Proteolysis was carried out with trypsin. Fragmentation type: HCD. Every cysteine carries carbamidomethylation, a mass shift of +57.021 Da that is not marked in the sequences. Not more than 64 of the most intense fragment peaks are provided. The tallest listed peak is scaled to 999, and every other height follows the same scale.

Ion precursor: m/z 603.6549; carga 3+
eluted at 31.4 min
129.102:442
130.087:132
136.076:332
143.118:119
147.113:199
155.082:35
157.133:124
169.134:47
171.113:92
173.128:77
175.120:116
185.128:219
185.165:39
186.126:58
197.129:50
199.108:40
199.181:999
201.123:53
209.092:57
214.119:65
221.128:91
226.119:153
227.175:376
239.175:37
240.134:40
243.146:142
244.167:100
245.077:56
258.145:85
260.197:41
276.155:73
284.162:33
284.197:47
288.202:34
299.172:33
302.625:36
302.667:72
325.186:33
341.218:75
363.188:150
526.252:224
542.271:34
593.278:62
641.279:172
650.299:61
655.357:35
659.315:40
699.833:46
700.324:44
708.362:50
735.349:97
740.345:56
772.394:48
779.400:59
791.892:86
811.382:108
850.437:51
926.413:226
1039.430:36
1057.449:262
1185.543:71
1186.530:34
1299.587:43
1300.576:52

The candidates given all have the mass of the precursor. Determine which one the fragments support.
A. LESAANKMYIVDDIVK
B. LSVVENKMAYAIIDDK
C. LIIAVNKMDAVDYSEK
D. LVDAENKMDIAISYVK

Answer C: LIIAVNKMDAVDYSEK. Ion types: b and y; matched: 1 for A, 2 for B, 17 for C and 1 for D.

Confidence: 0.99
Fragment ions:
* 129.102 = y1-H2O+
* 130.087 = y1-NH3+
* 136.076 = immonium Y
* 143.118 = internal-AV-CO
* 147.113 = y1+
* 157.133 = internal-IA-CO
* 171.113 = internal-AV
* 185.128 = internal-IA
* 186.126 = internal-VN-CO
* 199.181 = a2+
* 214.119 = internal-VN
* 227.175 = b2+
* 243.146 = internal-NK
* 258.145 = y2-H2O+
* 276.155 = y2+
* 284.197 = internal-IAV
* 363.188 = y3+
* 526.252 = y4+
* 593.278 = y10++
* 641.279 = y5+
* 650.299 = y11++
* 699.833 = y12++
* 735.349 = y13++
* 740.345 = y6+
* 791.892 = y14++
* 811.382 = y7+
* 926.413 = y8+
* 1039.430 = y9-H2O+
* 1057.449 = y9+
* 1185.543 = y10+
* 1299.587 = y11+